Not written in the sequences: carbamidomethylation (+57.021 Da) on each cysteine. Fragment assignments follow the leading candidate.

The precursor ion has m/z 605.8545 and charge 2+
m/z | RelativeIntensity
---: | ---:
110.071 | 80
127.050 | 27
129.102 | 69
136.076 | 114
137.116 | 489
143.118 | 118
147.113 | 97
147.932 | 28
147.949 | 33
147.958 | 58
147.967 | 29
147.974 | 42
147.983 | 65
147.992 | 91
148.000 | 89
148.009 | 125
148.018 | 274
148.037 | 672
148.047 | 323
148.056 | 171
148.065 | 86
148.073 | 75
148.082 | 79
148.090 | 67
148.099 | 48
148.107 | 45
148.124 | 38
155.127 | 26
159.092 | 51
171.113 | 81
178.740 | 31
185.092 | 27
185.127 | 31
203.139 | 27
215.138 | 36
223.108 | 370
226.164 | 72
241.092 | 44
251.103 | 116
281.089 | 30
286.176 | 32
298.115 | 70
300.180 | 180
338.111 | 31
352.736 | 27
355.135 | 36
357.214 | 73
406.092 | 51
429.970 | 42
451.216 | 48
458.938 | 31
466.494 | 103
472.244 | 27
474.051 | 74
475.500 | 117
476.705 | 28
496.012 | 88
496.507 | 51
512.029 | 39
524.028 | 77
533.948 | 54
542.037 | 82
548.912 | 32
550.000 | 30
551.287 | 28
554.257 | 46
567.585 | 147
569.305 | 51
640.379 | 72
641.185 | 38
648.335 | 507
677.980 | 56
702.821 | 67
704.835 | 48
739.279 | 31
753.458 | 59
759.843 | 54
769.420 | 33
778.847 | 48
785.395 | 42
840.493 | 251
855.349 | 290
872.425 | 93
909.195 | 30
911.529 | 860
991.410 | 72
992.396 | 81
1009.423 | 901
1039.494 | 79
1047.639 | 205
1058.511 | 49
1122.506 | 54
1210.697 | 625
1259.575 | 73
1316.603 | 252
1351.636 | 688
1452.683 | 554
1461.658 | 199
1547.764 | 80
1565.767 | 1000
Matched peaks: 136.076: imm Y | 137.116: y1-H2O | 155.127: y1 | 226.164: y2 | 300.180: b2 | 640.379: y6 | 753.458: y7 | 840.493: y8 | 911.529: y9 | 1047.639: y10 | 1210.697: precursor
Peptide: YK(+8.01)ASITALEAK(+8.01) (more likely than not)

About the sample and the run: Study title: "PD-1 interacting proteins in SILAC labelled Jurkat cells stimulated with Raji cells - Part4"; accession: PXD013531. The sample was taken from Homo sapiens. Recorded for this sample: strain: Jurkat T cells with heavy-labelled Raji B cells; material: PD-1-OST affinity-purified complexes from cell lysate; extract: Strep-Tactin affinity purification. The enzyme used for digestion was trypsin. The spectra were recorded on Orbitrap Fusion Lumos. Charge deconvolution was applied to those fragments whose charge was readable.